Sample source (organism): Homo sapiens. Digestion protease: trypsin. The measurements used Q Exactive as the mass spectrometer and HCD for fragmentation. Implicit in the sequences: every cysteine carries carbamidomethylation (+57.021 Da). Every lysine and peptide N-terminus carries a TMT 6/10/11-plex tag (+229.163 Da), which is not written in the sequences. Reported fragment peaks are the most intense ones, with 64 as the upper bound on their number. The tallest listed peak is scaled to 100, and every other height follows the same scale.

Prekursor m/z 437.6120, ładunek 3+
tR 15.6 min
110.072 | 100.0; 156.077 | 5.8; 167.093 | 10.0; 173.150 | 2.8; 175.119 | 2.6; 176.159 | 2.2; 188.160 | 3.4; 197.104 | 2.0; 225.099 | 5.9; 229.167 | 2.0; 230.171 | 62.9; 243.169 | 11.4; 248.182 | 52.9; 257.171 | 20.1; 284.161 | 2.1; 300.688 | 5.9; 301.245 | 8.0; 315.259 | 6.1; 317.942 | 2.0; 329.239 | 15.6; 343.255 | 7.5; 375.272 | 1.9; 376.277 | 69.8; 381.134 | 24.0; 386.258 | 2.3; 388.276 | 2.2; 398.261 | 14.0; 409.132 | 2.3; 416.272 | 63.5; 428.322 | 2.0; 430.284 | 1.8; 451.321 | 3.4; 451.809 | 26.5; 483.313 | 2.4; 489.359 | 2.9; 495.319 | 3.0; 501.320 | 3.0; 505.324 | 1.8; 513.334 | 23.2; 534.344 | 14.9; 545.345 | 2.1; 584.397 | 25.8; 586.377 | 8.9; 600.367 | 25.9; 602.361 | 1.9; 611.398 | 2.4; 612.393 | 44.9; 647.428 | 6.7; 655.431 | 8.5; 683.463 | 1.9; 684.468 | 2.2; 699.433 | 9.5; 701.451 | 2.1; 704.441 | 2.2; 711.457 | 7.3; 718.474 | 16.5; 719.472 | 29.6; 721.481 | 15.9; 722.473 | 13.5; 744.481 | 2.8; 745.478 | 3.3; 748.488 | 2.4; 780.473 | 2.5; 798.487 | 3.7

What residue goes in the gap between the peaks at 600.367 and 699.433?
Here the gap is 99.066, a match for valine (V) with its residue mass of 99.068.

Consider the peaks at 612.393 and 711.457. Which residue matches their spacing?
Observed 99.064, residue mass 99.068, matched to valine (V).

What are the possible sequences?
VSPVVSHK
How sure: near certain

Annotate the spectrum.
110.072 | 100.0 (H immonium); 156.077 | 5.8 (none); 167.093 | 10.0 (none); 173.150 | 2.8 (none); 175.119 | 2.6 (none); 176.159 | 2.2 (none); 188.160 | 3.4 (none); 197.104 | 2.0 (internal SH-28); 225.099 | 5.9 (internal SH); 229.167 | 2.0 (none); 230.171 | 62.9 (cleaved tag); 243.169 | 11.4 (none); 248.182 | 52.9 (none); 257.171 | 20.1 (y2(2+)); 284.161 | 2.1 (internal SPV); 300.688 | 5.9 (y3(2+)); 301.245 | 8.0 (a1); 315.259 | 6.1 (none); 317.942 | 2.0 (none); 329.239 | 15.6 (b1); 343.255 | 7.5 (none); 375.272 | 1.9 (none); 376.277 | 69.8 (y1); 381.134 | 24.0 (none); 386.258 | 2.3 (none); 388.276 | 2.2 (a2); 398.261 | 14.0 (b2-18); 409.132 | 2.3 (none); 416.272 | 63.5 (b2); 428.322 | 2.0 (none); 430.284 | 1.8 (none); 451.321 | 3.4 (none); 451.809 | 26.5 (none); 483.313 | 2.4 (none); 489.359 | 2.9 (none); 495.319 | 3.0 (b3-18); 501.320 | 3.0 (none); 505.324 | 1.8 (none); 513.334 | 23.2 (none); 534.344 | 14.9 (none); 545.345 | 2.1 (none); 584.397 | 25.8 (a4); 586.377 | 8.9 (none); 600.367 | 25.9 (y3); 602.361 | 1.9 (none); 611.398 | 2.4 (none); 612.393 | 44.9 (b4); 647.428 | 6.7 (none); 655.431 | 8.5 (none); 683.463 | 1.9 (a5); 684.468 | 2.2 (none); 699.433 | 9.5 (y4); 701.451 | 2.1 (none); 704.441 | 2.2 (none); 711.457 | 7.3 (b5); 718.474 | 16.5 (none); 719.472 | 29.6 (none); 721.481 | 15.9 (none); 722.473 | 13.5 (none); 744.481 | 2.8 (none); 745.478 | 3.3 (none); 748.488 | 2.4 (none); 780.473 | 2.5 (none); 798.487 | 3.7 (b6)

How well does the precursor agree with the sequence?
Theoretical m/z = 437.6114, thus error = +1.4 ppm.

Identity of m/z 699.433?
The peak at m/z 699.433 is y4: the last 4 residues (VSHK), charge 1+.

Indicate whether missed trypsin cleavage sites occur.
There are none.

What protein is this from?
Integrin alpha-V (ITGAV, P06756), residues 756 to 763.